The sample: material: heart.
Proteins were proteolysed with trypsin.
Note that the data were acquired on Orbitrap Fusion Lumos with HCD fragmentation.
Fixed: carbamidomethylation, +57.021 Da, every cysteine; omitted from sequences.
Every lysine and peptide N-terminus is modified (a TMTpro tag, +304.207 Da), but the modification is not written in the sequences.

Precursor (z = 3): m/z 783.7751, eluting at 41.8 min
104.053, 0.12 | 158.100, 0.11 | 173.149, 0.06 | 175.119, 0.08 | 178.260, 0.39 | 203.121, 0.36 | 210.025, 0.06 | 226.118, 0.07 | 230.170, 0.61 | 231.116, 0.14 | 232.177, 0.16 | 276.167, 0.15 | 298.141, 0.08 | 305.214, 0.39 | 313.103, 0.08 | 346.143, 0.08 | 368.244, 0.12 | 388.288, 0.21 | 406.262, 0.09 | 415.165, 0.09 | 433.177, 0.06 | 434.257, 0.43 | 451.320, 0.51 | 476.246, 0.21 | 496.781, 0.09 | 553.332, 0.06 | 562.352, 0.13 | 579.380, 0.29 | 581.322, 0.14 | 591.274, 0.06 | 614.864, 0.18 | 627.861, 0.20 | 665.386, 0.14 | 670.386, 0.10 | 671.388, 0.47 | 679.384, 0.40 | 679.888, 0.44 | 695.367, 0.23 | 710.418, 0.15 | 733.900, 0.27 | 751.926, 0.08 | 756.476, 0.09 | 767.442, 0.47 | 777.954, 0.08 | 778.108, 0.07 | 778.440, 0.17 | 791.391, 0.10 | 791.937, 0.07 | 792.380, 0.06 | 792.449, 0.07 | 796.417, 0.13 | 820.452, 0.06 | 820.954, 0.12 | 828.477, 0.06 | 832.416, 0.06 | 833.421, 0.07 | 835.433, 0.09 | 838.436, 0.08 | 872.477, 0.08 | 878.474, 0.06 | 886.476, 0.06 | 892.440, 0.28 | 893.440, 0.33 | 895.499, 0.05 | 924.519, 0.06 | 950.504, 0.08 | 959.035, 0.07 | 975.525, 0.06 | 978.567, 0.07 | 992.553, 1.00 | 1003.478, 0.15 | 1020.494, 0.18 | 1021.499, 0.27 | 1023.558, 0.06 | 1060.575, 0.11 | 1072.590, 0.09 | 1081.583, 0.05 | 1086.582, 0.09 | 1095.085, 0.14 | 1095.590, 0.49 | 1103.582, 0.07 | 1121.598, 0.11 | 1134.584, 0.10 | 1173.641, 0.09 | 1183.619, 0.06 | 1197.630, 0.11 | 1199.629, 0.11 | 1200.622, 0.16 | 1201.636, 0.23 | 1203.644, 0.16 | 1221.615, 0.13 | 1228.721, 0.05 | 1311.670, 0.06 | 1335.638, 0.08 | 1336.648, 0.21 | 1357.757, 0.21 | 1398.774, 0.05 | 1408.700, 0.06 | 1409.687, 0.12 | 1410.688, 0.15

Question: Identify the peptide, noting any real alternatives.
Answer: EFNTKEPQGMQK (very strong)

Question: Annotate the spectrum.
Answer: 992.553 [y6], 451.320 [y1], 767.442 [y4], 679.888 [b6²⁺ 13C], 434.257 [b1], 679.384 [b6²⁺], 305.214 [intact tag], 579.380 [y2], 695.367 [b3], 1357.757 [b6], 614.864 [b5²⁺], 710.418 [y3], 581.322 [b2], 562.352 [y2-NH3], 796.417 [b4], 820.954 [b9²⁺ 13C], 104.053 [immonium M], 1121.598 [y7], 670.386 [b6-H2O²⁺], 496.781 [y6²⁺], 406.262 [a1], 791.937 [b8²⁺], 1103.582 [y7-H2O], 820.452 [b9²⁺], 878.474 [y5-NH3], 553.332 [a2], 975.525 [y6-NH3], 895.499 [y5], 1228.721 [b5]

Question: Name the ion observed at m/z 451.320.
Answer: m/z 451.320 represents y1, namely the last residue (K), charge 1+.